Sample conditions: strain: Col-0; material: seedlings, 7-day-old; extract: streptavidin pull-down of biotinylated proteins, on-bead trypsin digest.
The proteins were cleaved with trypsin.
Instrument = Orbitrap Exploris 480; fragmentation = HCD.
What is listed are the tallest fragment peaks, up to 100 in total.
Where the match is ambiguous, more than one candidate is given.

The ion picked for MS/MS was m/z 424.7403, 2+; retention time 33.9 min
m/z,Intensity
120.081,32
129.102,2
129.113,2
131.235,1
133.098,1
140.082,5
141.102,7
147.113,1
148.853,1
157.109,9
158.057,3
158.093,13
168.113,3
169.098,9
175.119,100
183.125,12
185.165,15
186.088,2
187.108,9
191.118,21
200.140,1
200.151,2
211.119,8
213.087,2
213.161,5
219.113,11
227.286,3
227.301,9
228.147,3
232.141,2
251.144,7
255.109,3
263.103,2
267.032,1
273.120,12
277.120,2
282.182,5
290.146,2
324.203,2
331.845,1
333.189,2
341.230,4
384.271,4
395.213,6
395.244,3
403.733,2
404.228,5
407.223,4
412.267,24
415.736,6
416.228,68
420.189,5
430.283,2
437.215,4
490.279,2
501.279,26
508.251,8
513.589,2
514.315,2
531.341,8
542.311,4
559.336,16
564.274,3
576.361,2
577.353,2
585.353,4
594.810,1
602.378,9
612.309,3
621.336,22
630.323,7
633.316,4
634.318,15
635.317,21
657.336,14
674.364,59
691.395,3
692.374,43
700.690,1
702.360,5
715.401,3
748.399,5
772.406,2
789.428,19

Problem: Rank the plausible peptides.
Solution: RALAFDR - very strong

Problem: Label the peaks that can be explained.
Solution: 120.081 imm. F | 129.113 a1 | 157.109 y1-H2O | 158.093 y1-NH3 | 175.119 y1 | 191.118 int AF-CO | 200.151 a2 | 211.119 b2-NH3 | 219.113 int AF | 228.147 b2 | 263.103 int FD | 273.120 y2-NH3 | 290.146 y2 | 324.203 b3-NH3 | 341.230 b3 | 384.271 a4 | 395.244 b4-NH3 | 412.267 b4 | 415.736 p-H2O 2+ | 416.228 p-NH3 2+ | 420.189 y3-NH3 | 437.215 y3 | 508.251 y4 | 531.341 a5 | 542.311 b5-NH3 | 559.336 b5 | 621.336 y5 | 657.336 b6-NH3 | 674.364 b6 | 692.374 y6

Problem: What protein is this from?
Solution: Phragmoplastin interacting protein 1 (PHIP1, Q9M3B8), residues 217 to 223; the same sequence is also encoded elsewhere (other genes: 3).